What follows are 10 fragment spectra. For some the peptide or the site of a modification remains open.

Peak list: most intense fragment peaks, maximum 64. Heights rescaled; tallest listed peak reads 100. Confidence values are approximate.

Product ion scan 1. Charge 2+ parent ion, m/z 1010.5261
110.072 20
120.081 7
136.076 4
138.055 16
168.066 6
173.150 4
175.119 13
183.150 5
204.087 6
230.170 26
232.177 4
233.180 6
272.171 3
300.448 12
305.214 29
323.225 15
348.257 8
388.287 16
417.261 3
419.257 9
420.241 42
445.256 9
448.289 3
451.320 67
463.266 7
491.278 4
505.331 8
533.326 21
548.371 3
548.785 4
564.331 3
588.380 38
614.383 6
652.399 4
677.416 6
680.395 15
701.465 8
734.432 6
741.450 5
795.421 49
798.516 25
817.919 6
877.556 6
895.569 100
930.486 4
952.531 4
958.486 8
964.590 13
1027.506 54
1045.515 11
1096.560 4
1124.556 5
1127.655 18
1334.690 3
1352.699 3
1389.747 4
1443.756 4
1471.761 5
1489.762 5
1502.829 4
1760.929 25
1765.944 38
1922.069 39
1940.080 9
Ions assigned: y1 +K[+304.2071] 451.320; y2 +H 588.380; y3 +L 701.465; y4 +P 798.516; y5 +P 895.569; y5²⁺ 448.289; b1 +[+304.2071]-D 420.241; b2 +L 533.326; b3 +F 680.395; b4 +D 795.421; b5 +Y 958.486; y6-H3PO4 964.590; y7-H3PO4 1127.655; y7-H3PO4²⁺ 564.331; y9-H3PO4 1389.747; y10-H3PO4 1502.829; b6-H3PO4 1027.506; b7-H3PO4 1124.556; b9-H3PO4 1334.690; b10-H3PO4 1471.761; a2 505.331; a3 652.399; a5 930.486; internal PPLH 445.256; imm H 110.072; imm F 120.081; imm Y 136.076; tag ion 305.214
Proposed peptide: [+304.2071]-DLFDYS[+79.9663]PPLHK[+304.2071]
ID confidence: 0.99

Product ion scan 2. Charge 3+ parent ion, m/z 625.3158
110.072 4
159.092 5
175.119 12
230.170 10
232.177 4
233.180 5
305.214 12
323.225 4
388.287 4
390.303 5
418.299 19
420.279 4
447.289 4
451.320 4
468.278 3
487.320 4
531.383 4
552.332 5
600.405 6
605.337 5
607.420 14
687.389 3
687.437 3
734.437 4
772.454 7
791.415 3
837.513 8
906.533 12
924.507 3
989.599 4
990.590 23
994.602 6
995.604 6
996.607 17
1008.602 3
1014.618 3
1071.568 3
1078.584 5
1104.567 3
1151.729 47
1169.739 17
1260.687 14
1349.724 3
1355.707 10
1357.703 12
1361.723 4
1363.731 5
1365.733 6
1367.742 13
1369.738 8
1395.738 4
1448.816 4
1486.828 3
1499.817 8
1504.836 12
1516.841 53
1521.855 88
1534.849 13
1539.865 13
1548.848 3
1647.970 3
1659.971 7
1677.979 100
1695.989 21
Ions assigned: y1 +R 175.119; y2 +K[+304.2071] 607.420; y4 +TE 837.513; b1 +[+304.2071]-L 418.299; b2 +L 531.383; y5-H3PO4 906.533; y7-H3PO4 1078.584; b3-H3PO4 600.405; b5-H3PO4 772.454; a1 390.303; tag ion 305.214
Proposed peptide: [+304.2071]-LLS[+79.9663]GDS[+79.9663]TEK[+304.2071]R
ID confidence: 0.90

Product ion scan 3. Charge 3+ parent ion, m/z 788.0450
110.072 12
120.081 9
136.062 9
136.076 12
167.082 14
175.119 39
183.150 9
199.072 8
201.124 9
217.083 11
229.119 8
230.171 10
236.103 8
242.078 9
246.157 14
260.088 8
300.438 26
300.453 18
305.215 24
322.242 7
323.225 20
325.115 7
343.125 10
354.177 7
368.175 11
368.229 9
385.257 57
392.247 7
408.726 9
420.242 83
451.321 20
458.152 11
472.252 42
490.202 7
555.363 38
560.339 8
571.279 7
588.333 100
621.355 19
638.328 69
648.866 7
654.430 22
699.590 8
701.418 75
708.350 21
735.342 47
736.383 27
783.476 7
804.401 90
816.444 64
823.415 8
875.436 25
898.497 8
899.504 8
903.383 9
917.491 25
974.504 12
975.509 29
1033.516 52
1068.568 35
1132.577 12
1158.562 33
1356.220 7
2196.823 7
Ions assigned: y1 +R 175.119; y3 +PL 385.257; y5 +GI 555.363; y6 +V 654.430; y7 +E 783.476; y8 +D 898.497; y10 +SM[+15.9949] 1132.577; b1 +[+304.2071]-S 392.247; b3 +TQ 621.355; b4 +D 736.383; y3-NH3 368.229; y10-CH4SO 1068.568; y13-H3PO4²⁺ 708.350; b7-H3PO4 1033.516; tag ion 305.215; y8 iso1 899.504
Proposed peptide: [+304.2071]-STQDLS[+79.9663]DVSM[+15.9949]DEVGIPLR
ID confidence: 0.98

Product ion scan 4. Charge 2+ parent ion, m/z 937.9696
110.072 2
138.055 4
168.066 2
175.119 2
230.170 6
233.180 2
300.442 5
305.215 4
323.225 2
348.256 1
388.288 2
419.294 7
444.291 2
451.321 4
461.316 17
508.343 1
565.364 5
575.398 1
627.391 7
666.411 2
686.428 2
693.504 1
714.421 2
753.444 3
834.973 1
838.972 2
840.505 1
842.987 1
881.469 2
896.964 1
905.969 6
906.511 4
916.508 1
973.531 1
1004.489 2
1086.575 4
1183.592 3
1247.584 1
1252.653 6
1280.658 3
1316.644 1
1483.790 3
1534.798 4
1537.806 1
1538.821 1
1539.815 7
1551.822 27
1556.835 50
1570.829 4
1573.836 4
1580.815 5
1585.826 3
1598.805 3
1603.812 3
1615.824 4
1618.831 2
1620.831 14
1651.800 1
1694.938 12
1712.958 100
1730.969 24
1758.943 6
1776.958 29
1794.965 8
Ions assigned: y1 +K[+304.2071] 451.321; y2 +G 508.343; y3 +G 565.364; y4 +T 666.411; y5 +S 753.444; y6 +Y 916.508; b1 +[+304.2071]-R 461.316; y8-CH4SO 1086.575; y10-H3PO4 1316.644; b3-H3PO4 627.391; b4-H3PO4 714.421; p-CH4SO²⁺ 905.969; tag ion 305.215
Proposed peptide: [+304.2071]-RPS[+79.9663]SM[+15.9949]YSTGGK[+304.2071]
ID confidence: 0.65
Could also be: [+304.2071]-RPSS[+79.9663]M[+15.9949]YSTGGK[+304.2071] [0.25]

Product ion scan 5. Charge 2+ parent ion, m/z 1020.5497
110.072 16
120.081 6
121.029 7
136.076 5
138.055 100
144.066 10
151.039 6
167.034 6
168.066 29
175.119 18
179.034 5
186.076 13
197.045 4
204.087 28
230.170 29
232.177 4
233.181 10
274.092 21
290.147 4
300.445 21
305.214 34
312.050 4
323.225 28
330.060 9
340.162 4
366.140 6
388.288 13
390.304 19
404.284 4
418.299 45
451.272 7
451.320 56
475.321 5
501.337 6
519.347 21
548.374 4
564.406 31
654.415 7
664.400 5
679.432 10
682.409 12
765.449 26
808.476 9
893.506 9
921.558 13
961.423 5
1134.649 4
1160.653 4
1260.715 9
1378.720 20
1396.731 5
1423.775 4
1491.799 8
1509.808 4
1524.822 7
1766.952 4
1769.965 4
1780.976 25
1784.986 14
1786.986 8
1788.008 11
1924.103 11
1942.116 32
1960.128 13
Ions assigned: y1 +K[+304.2071] 451.320; y2 +L 564.406; y3 +D 679.432; y4 +E 808.476; y5 +L 921.558; b1 +[+304.2071]-L 418.299; b2 +T 519.347; b3 +Y 682.409; y7-NH3 1160.653; y8-H3PO4 1260.715; y9-H3PO4 1423.775; y10-H3PO4 1524.822; b2-H2O 501.337; b3-H2O 664.400; b4-H3PO4 765.449; b5-H3PO4 893.506; b7-H3PO4 1134.649; b9-H3PO4 1378.720; b10-H3PO4 1491.799; a1 390.304; a3 654.415; imm Y 136.076; tag ion 305.214
Proposed peptide: [+304.2071]-LTYT[+79.9663]QQLEDLK[+304.2071]
ID confidence: 0.99

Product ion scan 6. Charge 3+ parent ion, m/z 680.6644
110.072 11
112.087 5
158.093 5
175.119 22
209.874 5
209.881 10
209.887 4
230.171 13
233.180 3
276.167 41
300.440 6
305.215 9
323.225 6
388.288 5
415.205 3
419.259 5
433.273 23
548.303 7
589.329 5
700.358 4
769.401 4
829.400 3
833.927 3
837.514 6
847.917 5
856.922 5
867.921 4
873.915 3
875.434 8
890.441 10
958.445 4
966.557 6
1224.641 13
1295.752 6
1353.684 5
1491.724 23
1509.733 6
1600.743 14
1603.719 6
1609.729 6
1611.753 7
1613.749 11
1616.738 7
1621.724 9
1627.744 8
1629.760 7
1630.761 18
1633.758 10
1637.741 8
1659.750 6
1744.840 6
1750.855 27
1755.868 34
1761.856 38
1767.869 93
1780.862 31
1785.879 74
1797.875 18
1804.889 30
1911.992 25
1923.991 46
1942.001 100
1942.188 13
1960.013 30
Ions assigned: y1 +R 175.119; y2 +T 276.167; y4 +K[+304.2071]E 837.514; y4²⁺ 419.259; y5 +E 966.557; y6²⁺ +E 548.303; y7 +E 1224.641; y8 +E 1353.684; b1 +[+304.2071]-Q 433.273; y1-NH3 158.093; y10-H3PO4 1509.733; b3-H3PO4 589.329; b8-H3PO4²⁺ 769.401; b9-H3PO4²⁺ 833.927; b9-H2O²⁺ 873.915; imm R-NH3 112.087; tag ion 305.215
Proposed peptide: [+304.2071]-QSS[+79.9663]EEEEK[+304.2071]ETR
ID confidence: 0.65
Could also be: [+304.2071]-QS[+79.9663]SEEEEK[+304.2071]ETR [0.35]

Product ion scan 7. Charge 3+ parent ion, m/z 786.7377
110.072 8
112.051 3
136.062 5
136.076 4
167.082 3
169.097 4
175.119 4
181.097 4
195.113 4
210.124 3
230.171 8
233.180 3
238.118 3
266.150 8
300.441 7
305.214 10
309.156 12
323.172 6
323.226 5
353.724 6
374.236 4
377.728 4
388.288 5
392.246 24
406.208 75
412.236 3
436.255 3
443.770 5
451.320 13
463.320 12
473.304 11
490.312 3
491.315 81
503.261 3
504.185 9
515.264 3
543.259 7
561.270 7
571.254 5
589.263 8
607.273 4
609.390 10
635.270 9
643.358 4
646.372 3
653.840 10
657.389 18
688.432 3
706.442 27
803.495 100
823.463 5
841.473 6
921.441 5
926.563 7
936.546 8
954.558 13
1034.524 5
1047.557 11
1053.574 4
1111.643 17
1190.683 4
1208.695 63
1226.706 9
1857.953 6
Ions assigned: y1 +K[+304.2071] 451.320; y3 +GT 609.390; y4 +P 706.442; y4²⁺ 353.724; y5 +P 803.495; y10²⁺ 653.840; b1 +[+304.2071]-S 392.246; b2 +V 491.315; y4-H2O 688.432; y6-H3PO4²⁺ 443.770; y9-H3PO4 1111.643; y10-H3PO4 1208.695; b2-H2O 473.304; b4-H3PO4 657.389; b6-H3PO4 841.473; b6-H2O 921.441; b7-H3PO4 954.558; b7-H2O 1034.524; a2 463.320; internal PA 169.097; internal PP 195.113; internal PPA 266.150; internal PPAG 323.172; internal PPAGT[+79.9663] 504.185; tag ion 305.214
Proposed peptide: [+304.2071]-SVPS[+79.9663]PSLPPAGT[+79.9663]PPGTK[+304.2071]
ID confidence: 0.99

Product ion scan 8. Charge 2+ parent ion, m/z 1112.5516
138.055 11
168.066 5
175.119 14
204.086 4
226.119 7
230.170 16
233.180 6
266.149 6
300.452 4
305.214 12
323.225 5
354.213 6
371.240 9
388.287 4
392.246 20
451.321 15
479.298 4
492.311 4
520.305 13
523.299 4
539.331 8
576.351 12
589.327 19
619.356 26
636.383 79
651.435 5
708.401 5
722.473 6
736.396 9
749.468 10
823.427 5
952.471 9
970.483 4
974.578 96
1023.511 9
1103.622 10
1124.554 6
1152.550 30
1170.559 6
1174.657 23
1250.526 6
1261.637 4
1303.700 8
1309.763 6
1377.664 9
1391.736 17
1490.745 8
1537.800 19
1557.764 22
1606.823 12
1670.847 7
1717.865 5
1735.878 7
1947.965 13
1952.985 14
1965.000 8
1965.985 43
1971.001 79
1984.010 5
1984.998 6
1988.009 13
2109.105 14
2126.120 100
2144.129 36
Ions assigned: y1 +R 175.119; y3 +PV 371.240; y5 +PA 539.331; y6 +P 636.383; y7 +L 749.468; y9 +PQ 974.578; y10 +E 1103.622; y11 +A 1174.657; y12 +E 1303.700; y14 +FS 1537.800; b1 +[+304.2071]-S 392.246; b2 +Q 520.305; b8 1250.526; y3-NH3 354.213; y6-NH3 619.356; y15-H3PO4 1606.823; b3-H3PO4 589.327; b4-H3PO4 736.396; b5-H3PO4 823.427; b6-H3PO4 952.471; b7-H3PO4 1023.511; b8-H3PO4 1152.550; b10-H3PO4 1377.664; b11-H3PO4 1490.745; a2 492.311; internal PQ 226.119; internal PPA 266.149; tag ion 305.214
Proposed peptide: [+304.2071]-SQS[+79.9663]FSEAEPQLPPAPVR
ID confidence: 0.95

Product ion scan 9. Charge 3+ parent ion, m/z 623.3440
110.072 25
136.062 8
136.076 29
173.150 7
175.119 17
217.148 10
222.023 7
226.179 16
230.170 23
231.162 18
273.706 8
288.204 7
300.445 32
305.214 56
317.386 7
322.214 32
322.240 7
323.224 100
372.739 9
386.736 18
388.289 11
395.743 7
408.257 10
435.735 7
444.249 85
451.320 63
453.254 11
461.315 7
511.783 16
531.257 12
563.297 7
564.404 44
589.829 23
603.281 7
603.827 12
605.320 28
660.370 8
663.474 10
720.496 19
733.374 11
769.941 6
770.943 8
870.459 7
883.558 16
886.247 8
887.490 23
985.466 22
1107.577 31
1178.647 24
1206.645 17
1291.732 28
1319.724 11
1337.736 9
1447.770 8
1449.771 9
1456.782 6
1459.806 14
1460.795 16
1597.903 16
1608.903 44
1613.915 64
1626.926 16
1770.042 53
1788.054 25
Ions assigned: y1 +K[+304.2071] 451.320; y2 +L 564.404; y3 +V 663.474; y4 +G 720.496; y5 +Y 883.558; b1 +[+304.2071]-R 461.315; b1²⁺ 231.162; b5 985.466; b7²⁺ +YG 603.281; b3-H3PO4²⁺ 322.214; b4-H3PO4²⁺ 386.736; b5-H3PO4 887.490; b5-H3PO4²⁺ 444.249; b7-H3PO4 1107.577; b8-H3PO4 1206.645; b8-H3PO4²⁺ 603.827; b9-H3PO4 1319.724; b9-H3PO4²⁺ 660.370; imm Y 136.076; tag ion 305.214
Proposed peptide: [+304.2071]-RLS[+79.9663]EDYGVLK[+304.2071]
ID confidence: 0.99

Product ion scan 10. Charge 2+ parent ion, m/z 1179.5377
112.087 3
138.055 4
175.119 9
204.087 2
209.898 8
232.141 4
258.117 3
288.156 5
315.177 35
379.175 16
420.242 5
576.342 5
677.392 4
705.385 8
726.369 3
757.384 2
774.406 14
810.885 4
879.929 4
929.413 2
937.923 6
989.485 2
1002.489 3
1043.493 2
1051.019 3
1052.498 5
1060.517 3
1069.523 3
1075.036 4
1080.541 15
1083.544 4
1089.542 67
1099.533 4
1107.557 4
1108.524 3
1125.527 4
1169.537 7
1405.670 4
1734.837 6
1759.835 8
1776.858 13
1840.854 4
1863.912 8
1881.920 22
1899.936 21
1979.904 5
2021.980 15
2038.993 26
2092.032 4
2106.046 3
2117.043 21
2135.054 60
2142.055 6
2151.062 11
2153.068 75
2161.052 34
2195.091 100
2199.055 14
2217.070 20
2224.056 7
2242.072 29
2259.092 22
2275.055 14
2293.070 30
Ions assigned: y1 +R 175.119; y2 +G 232.141; y3 +M[+15.9949] 379.175; b1 +[+304.2071]-D 420.242; b2 +R 576.342; b3 +E 705.385; b6 +S[+79.9663]PR 1125.527; b14 1979.904; y3-CH4SO 315.177; y11-CH4SO 1169.537; y16-H3PO4 1840.854; b4-H3PO4 774.406; b10-H3PO4²⁺ 726.369; b14-H3PO4 1881.920; b16-H3PO4²⁺ 1043.493; a3 677.392; imm R-NH3 112.087
Proposed peptide: [+304.2071]-DRES[+79.9663]PRSYSSTLTDM[+15.9949]GR
ID confidence: 0.70
Could also be: [+304.2071]-DRESPRSYSS[+79.9663]TLTDM[+15.9949]GR [0.05]

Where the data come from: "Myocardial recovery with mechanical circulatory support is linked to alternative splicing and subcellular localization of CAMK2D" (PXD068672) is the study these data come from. The sample material stems from Homo sapiens. The study looks for molecular signatures of myocardial recovery after left ventricular assist device (LVAD) support in heart failure. Paired pre- and post-LVAD left ventricular samples from responders and non-responders, plus non-failing control hearts, were profiled by TMTpro quantitative proteomics and phosphoproteomics. The enzyme used for digestion was trypsin. For these measurements the instrument was Q Exactive HF-X. These are deconvoluted peaks, so an ion of higher charge, the precursor included, can appear at its 1+ m/z.